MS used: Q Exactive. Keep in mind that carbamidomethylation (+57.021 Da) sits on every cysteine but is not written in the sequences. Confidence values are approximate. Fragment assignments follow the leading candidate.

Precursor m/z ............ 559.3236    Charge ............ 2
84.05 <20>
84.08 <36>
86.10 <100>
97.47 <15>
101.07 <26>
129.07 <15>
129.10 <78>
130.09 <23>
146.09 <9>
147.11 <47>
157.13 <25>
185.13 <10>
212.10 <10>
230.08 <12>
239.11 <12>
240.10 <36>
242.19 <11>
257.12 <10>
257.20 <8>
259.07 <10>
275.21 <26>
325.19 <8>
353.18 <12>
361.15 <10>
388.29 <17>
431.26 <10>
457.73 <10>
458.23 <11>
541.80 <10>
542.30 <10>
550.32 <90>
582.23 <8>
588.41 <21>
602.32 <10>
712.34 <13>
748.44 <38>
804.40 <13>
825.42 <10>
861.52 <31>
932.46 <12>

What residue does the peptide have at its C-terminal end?
The residue is lysine (K).

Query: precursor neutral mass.
1116.633 Da, which is the difference m/z − 1.00728 multiplied by 2.

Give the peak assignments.
imm. Q-NH3 = 84.05, imm. K-NH3 = 84.08, imm. L/I = 86.10, a1 = 101.07, y1-H2O = 129.10, y1-NH3 = 130.09, y1 = 147.11, b2-H2O = 239.11, b2-NH3 = 240.10, int LK = 242.19, b2 = 257.12, y2-H2O = 257.20, y2 = 275.21, b3-NH3 = 353.18, int ICS = 361.15, y3 = 388.29, y7²⁺ = 431.26, precursor-H2O²⁺ = 550.32, y5 = 588.41, b6-H2O = 712.34, y6 = 748.44, y7 = 861.52

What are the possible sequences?
QQICSLLKK - 99%

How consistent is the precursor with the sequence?
Using the theoretical m/z of 559.3235, one obtains an error of +0.1 ppm.

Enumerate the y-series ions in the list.
y1, y2, y3, y5, y6 and y7.

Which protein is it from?
tRNA (32-2'-O)-methyltransferase regulator THADA (THADA, Q6YHU6), residues 680 to 688.

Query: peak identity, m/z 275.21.
m/z 275.21 corresponds to y2, i.e. the last 2 residues (KK), charge 1+.